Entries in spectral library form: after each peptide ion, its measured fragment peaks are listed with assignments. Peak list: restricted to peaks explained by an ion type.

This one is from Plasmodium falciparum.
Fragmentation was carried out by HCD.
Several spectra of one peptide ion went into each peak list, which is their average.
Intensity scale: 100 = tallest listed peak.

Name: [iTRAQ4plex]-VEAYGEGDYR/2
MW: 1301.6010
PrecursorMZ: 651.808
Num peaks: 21
136.076 18 imm(Y)
145.109 20 intact tag
157.108 3 y1-H2O
158.092 5 y1-NH3
175.119 12 y1
244.177 4 b1
320.171 3 y2-H2O
321.155 13 y2-NH3
338.182 100 y2
373.219 8 b2
444.257 22 b3
510.229 5 y4
579.326 8 a4
607.321 9 b4
664.343 4 b5
696.294 14 y6
793.387 5 b6
859.357 8 y7
930.395 10 y8
965.433 17 b8
1059.436 8 y9
Chance of being right: 0.99

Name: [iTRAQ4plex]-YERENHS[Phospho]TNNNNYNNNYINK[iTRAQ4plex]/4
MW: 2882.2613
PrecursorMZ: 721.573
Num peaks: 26
136.076 18 imm(Y)
145.108 7 intact tag
291.214 38 y1
387.247 5 y2-H2O
388.230 41 y2-NH3
405.257 100 y2
478.719 3 b6-NH3^2+
487.234 11 b6^2+
500.332 4 y3-H2O
518.341 91 y3
521.745 9 b7-H3PO4^2+
528.555 9 b11^3+
566.565 4 b12^3+
629.288 16 b9-H3PO4^2+
681.406 26 y4
686.312 9 b10-H3PO4^2+
686.809 11 b10-H3PO4^2+ isotope
743.332 9 b11-H3PO4^2+
743.833 9 b11-H3PO4^2+ isotope
778.419 5 y5-NH3
795.446 12 y5
800.354 17 b12-H3PO4^2+
849.344 5 b12^2+
909.489 4 y6
973.459 5 b6
987.907 4 b14^2+
Chance of being right: 0.90
Other candidates: [iTRAQ4plex]-YERENHST[Phospho]NNNNYNNNYINK[iTRAQ4plex] - 0.05

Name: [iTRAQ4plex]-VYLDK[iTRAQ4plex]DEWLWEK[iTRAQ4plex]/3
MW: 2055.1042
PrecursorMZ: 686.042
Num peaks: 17
136.076 30 imm(Y)
145.108 40 intact tag
159.092 15 imm(W)
216.183 8 a1
244.178 7 b1
291.215 100 y1
388.233 8 int DK[iTRAQ4plex]
402.248 9 y2-H2O
407.243 6 b2
420.258 16 y2
454.279 4 b5^2+
511.794 11 b6^2+
576.315 10 b7^2+
606.338 17 y3
635.352 4 b4
711.389 6 y8^2+
719.424 7 y4
Chance of being right: 0.99

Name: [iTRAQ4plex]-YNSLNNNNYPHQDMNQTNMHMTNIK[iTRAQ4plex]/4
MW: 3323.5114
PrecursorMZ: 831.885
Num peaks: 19
110.071 76 imm(H)
136.075 95 imm(Y)
145.107 39 intact tag
291.216 100 y1
342.177 16 int LNN
404.298 26 y2
509.246 21 b3
518.342 32 y3
604.320 19 b4-H2O
619.396 49 y4
622.331 26 b4
736.372 33 b5
750.434 50 y5
827.375 16 prec-H2O^4+
850.419 31 b6
887.483 21 y6
993.954 21 y15^2+
1042.485 20 y16^2+
1078.503 30 b8
Chance of being right: 0.99

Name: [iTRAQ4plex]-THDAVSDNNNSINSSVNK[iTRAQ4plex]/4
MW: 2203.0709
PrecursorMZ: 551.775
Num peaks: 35
110.072 15 imm(H)
145.109 19 intact tag
184.073 15 int NS-H2O
202.083 18 int NS
228.136 7 int IN
229.094 18 int NN
230.079 12 int DN
249.626 40 b3^2+
253.095 7 int HD
285.145 49 b4^2+
291.216 79 y1
334.680 14 b5^2+
369.191 8 b6-H2O^2+
383.219 8 b2
388.234 21 y2-NH3
405.260 100 y2
435.710 15 b7^2+
492.732 17 b8^2+
498.246 32 b3
504.330 29 y3
541.241 9 b9-NH3^2+
549.754 18 b9^2+
569.284 49 b4
591.362 23 y4
598.263 10 b10-NH3^2+
606.775 13 b10^2+
641.287 16 b11-H2O^2+
641.784 16 b11-NH3^2+
650.291 14 b11^2+
668.352 35 b5
678.395 22 y5
774.429 7 y6-H2O
775.413 15 y6-NH3
792.438 41 y6
870.412 10 b7
Chance of being right: 0.99

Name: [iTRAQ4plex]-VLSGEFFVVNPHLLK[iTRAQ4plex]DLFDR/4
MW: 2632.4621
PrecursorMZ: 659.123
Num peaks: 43
110.072 9 imm(H)
145.108 9 intact tag
175.119 36 y1
207.124 5 int PH-CO
214.119 7 int VN
216.183 4 a1
235.120 17 int PH
244.178 7 b1
251.151 5 int HL
357.263 8 b2
426.285 5 b3-H2O
434.255 12 y9^3+
444.295 6 b3
466.606 12 y10^3+
501.316 13 b4
525.807 11 y7^2+
550.299 21 y4
582.350 26 y8^2+
602.365 6 a5
630.359 81 b5
650.879 45 y9^2+
665.328 7 y5
690.402 7 y10-H2O^2+
690.894 5 y10-NH3^2+
699.406 100 y10^2+
747.422 5 y11-H2O^2+
747.919 8 y11-NH3^2+
748.420 9 y11-NH3^2+ isotope
749.433 13 a6
756.428 25 y11^2+
777.428 90 b6
805.961 39 y12^2+
848.514 5 int PHLLK[iTRAQ4plex]D
855.497 20 y13^2+
896.505 7 a7
924.496 47 b7
929.029 8 y14^2+
929.530 14 y14^2+ isotope
937.527 8 y6
1023.568 15 b8
1050.609 12 y7
1163.692 14 y8
1300.749 5 y9
Chance of being right: 0.99